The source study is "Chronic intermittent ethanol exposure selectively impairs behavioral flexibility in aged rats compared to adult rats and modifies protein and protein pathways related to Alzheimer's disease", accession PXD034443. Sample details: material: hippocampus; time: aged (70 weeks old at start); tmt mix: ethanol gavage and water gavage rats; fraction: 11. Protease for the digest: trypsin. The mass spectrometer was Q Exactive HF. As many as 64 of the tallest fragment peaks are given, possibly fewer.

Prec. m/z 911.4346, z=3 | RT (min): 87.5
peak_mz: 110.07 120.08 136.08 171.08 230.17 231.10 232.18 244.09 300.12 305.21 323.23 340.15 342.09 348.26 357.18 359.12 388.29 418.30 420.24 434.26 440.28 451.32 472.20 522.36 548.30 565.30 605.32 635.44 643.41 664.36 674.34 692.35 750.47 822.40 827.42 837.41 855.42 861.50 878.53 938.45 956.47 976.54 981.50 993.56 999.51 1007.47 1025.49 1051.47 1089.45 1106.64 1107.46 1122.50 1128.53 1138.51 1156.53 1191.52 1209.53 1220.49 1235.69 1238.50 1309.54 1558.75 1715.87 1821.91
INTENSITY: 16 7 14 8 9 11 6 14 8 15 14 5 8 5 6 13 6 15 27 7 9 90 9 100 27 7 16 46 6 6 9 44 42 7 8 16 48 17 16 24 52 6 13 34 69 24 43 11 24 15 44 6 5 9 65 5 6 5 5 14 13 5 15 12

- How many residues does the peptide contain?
  Its length is 19 residues.

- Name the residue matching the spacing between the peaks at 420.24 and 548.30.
  A difference of 128.06 is observed; it matches glutamine (Q), residue mass 128.06.

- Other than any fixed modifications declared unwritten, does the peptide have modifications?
  Yes, namely a TMTpro tag on the N-terminus, trioxidation on C7 and a TMTpro tag on K19.

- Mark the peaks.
  451.32: y1
522.36: y2
635.44: y3
750.47: y4
878.53: y5
993.56: y6
1106.64: y7
1235.69: y8
420.24: b1
548.30: b2
605.32: b3
692.35: b4
855.42: b5
956.47: b6
1107.46: b7
1238.50: b8
1309.54: b9
861.50: y5-NH3
976.54: y6-NH3
674.34: b4-H2O
837.41: b5-H2O
938.45: b6-H2O
1089.45: b7-H2O
1220.49: b8-H2O
664.36: a4
827.42: a5
231.10: int. TE
244.09: int. DQ
357.18: int. LDQ
359.12: int. DQD
472.20: int. LDQD
136.08: immonium Y
305.21: whole tag

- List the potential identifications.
  * [+304.2071]-DQGSYTC[+47.9847]MASTELDQDLAK[+304.2071]: 90%

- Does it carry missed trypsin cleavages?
  The peptide contains none.

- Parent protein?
  Neurofascin (Nfasc, P97685), residues 586 to 604.

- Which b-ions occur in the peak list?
  b1, b2, b3, b4, b5, b6, b7, b8 and b9.

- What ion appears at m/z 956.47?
  The ion b6 gives the peak at m/z 956.47; it corresponds to the first 6 residues (DQGSYT), charge 1+.